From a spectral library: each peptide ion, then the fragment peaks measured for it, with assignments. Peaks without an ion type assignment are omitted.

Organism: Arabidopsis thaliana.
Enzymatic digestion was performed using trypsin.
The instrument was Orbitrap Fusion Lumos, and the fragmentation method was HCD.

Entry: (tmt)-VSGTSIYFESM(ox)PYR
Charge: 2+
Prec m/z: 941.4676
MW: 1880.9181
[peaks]
m=175.119 h=4 y1
m=230.170 h=18 tag ion
m=301.244 h=8 a1
m=329.239 h=10 b1
m=416.271 h=3 b2
m=418.209 h=7 y3-NH3
m=435.235 h=4 y3
m=473.293 h=2 b3
m=574.340 h=3 b4
m=605.305 h=5 y5-CH4SO
m=661.372 h=6 b5
m=746.460 h=4 a6
m=756.447 h=2 b6-H2O
m=774.455 h=6 b6
m=909.467 h=63 precursor-CH4SO++
m=909.969 h=100 precursor-CH4SO++ iso1
m=937.519 h=7 b7
m=1044.475 h=3 y8-CH4SO
m=1056.591 h=2 a8
m=1084.587 h=4 b8
m=1213.628 h=4 b9
m=1244.594 h=2 y10-CH4SO
m=1300.659 h=3 b10
m=1402.660 h=2 y12-CH4SO
m=1403.665 h=2 y12-CH4SO iso1
m=1489.690 h=9 y13-CH4SO
m=1490.693 h=10 y13-CH4SO iso1
Confidence: confident

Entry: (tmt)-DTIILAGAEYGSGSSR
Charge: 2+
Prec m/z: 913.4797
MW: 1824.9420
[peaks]
m=175.119 h=27 y1
m=230.170 h=59 tag ion
m=345.198 h=45 b1
m=418.250 h=20 a2
m=446.245 h=54 b2
m=531.335 h=27 a3
m=550.257 h=10 y6
m=559.329 h=86 b3
m=644.420 h=11 a4
m=672.414 h=100 b4
m=713.321 h=34 y7
m=785.498 h=56 b5
m=856.535 h=25 b6
m=904.474 h=36 precursor-H2O++
m=970.422 h=54 y10
m=1041.459 h=62 y11
m=1113.635 h=23 b9
m=1154.543 h=99 y12
m=1267.626 h=65 y13
m=1380.711 h=30 y14
m=1481.754 h=43 y15
Confidence: confident

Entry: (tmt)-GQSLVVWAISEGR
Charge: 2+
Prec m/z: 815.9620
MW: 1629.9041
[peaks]
m=158.093 h=11 y1-NH3
m=159.092 h=31 immonium W
m=175.119 h=27 y1
m=230.170 h=51 tag ion
m=232.141 h=52 y2
m=287.192 h=23 b1
m=387.256 h=15 a2
m=415.251 h=29 b2
m=431.189 h=11 y4-NH3
m=448.216 h=18 y4
m=474.288 h=12 a3
m=502.283 h=32 b3
m=587.373 h=23 a4
m=615.368 h=60 b4
m=632.338 h=18 y6
m=686.441 h=11 a5
m=714.436 h=85 b5
m=806.956 h=17 precursor-H2O++
m=807.455 h=32 precursor-NH3++
m=813.505 h=100 b6
m=818.417 h=34 y7
m=917.488 h=30 y8
m=999.583 h=25 b7
m=1016.553 h=26 y9
m=1070.621 h=35 b8
m=1129.639 h=15 y10
m=1183.706 h=14 b9
m=1216.670 h=24 y11
m=1344.726 h=11 y12
Confidence: confident